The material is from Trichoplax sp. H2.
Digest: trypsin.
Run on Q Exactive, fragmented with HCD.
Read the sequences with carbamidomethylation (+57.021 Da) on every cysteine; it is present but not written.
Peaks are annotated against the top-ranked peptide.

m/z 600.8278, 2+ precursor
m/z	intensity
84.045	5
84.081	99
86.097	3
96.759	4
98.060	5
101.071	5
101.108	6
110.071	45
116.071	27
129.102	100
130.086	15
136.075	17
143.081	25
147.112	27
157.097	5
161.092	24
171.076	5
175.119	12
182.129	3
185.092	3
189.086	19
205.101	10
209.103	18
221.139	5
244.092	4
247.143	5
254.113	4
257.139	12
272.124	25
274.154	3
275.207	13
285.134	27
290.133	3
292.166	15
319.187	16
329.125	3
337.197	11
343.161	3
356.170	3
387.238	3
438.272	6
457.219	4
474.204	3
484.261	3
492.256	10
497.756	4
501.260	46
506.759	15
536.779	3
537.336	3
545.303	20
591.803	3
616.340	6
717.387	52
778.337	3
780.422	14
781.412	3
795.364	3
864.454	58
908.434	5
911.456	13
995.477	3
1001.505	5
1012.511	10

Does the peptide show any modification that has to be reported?
No, none to report.

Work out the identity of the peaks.
175.119 y1, 545.303 y5, 616.340 y6, 717.387 y7, 864.454 y8, 1001.505 y9, 501.260 y9^2, 536.779 y10^2, 337.197 b3, 484.261 b4, 492.256 y9-H2O^2, 182.129 b2-H2O, 319.187 b3-H2O, 101.108 a1, 254.113 internal PSS-H2O, 272.124 internal PSS, 343.161 internal APSS, 356.170 internal AHF, 457.219 internal AHFT, 84.081 Imm-K-NH3, 110.071 Imm-H

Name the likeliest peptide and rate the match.
* KAHFTAPSSVR (99%)
Probable second peptide in the scan: STTMNEVYKK, charge 2, m/z 600.80; its peaks: 147.112 y1, 189.086 b2, 275.207 y2, 290.133 b3, 438.272 y3, 537.336 y4, 780.422 y6, 1012.511 y8